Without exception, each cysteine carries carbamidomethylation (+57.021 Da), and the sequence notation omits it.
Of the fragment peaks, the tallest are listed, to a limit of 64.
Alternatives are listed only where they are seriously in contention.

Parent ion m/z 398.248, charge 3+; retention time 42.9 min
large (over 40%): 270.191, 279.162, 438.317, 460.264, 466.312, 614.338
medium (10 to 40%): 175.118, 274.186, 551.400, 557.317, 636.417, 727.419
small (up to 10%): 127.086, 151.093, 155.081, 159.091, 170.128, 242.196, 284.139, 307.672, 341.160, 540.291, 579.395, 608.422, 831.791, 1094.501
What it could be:
#1 RLPVLGPWVR | secure
Explained intensity: 98%
Bond coverage: 7 of 9
Order taken from the database: R1-L2, P3-V4
Fragment matches:
  175.12 y1
  274.19 y2
  460.26 y3
  557.32 y4
  279.16 y4^2
  614.34 y5
  307.67 y5^2
  727.42 y6
  270.19 b2
  466.31 b4
  579.40 b5
  636.42 b6
  540.29 y4-17
  127.09 b2-17^2
  242.20 a2
  438.32 a4
  551.40 a5
  608.42 a6
  155.08 int GP
  284.14 int PW
  341.16 int GPW
  159.09 immonium W

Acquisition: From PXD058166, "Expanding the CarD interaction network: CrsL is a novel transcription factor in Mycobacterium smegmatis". In terms of species, the sample is from Mycolicibacterium smegmatis. The sample: material: cells; genotype: ApeB-FLAG; treatment: anhydrotetracycline induction; dose: 10 ng/mL anhydrotetracycline; time: stationary phase (24 h); medium: Middlebrook 7H9 with 0.2% glycerol and 0.05% Tween 80; extract: anti-FLAG immunoprecipitation eluate. The digest was prepared with trypsin. Peptides were fragmented with HCD and the spectra were recorded on Orbitrap Fusion Lumos.